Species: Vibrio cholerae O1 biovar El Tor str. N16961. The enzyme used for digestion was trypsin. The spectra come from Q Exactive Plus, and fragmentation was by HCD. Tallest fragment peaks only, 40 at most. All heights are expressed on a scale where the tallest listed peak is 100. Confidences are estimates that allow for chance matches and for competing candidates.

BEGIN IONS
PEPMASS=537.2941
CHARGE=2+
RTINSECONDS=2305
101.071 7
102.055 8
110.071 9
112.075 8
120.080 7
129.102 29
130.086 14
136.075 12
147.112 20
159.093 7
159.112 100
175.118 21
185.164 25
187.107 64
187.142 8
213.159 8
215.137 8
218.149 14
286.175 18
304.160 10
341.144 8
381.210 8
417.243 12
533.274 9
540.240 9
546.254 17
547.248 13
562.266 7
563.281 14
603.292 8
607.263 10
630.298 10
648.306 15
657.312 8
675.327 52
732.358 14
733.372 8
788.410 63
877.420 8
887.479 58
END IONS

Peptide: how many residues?
10 residues long.

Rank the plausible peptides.
SVVIEENGVK
ID confidence: almost certain

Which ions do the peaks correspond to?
{"147.112": "y1", "417.243": "y4", "675.327": "y6", "788.410": "y7", "887.479": "y8", "187.107": "b2", "286.175": "b3", "129.102": "y1-H2O", "130.086": "y1-NH3", "657.312": "y6-H2O", "159.112": "a2", "185.164": "int VI-CO", "213.159": "int VI", "102.055": "imm E"}

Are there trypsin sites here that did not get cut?
No missed cleavages.

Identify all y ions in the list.
y1, y4, y6, y7 and y8.

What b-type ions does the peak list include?
b2 and b3.

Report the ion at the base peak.
m/z 159.112 is a2: the first 2 residues (SV), charge 1+, minus CO.